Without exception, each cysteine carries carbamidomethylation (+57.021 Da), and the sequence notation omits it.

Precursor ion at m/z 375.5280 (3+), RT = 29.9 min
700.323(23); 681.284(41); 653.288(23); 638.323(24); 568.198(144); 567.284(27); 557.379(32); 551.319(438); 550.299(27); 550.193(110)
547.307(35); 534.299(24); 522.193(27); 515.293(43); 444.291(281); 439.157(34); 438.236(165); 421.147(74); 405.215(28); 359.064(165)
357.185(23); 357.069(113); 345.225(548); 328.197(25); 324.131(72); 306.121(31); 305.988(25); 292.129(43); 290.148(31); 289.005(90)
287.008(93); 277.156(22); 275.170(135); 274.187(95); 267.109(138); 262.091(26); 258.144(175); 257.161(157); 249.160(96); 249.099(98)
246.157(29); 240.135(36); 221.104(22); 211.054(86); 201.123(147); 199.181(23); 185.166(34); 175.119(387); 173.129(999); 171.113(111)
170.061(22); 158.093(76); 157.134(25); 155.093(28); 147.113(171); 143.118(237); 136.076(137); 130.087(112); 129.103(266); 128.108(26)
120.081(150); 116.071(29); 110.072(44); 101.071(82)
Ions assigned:
345.225,y(3)
175.119,y(1)
444.291,y(4)
257.161,y(2)-NH3
568.198,b(5)
267.109,b(2)
550.193,b(5)-H2O
249.099,b(2)-H2O
274.187,y(2)
158.093,y(1)-NH3
421.147,b(4)-H2O
324.131,b(3)
110.072,imm. H
681.284,b(6)
439.157,b(4)
557.379,y(5)
306.121,b(3)-H2O
328.197,y(3)-NH3
653.288,a(6)
First choice: EHGN[Deamidated]ELVAVR, probability 0.99
PTMs: deamidation on N4 | Molecular formula: C47H77N15O17 | Share of listed intensity explained: 34% | Backbone bonds with an ion: 8 of 9 | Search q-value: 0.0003 | Protein: Glutamine--fructose-6-phosphate aminotransferase [isomerizing] (glmS, Q18CK9) | Precursor neutral mass: 1123.562 Da

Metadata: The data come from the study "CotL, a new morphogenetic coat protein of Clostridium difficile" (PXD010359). Sample organism: Clostridioides difficile 630. Sample conditions: strain: 630; material: spores; extract: total spore proteins, urea 8 M. Protein digestion was performed with trypsin. These are HCD spectra acquired on Q Exactive HF.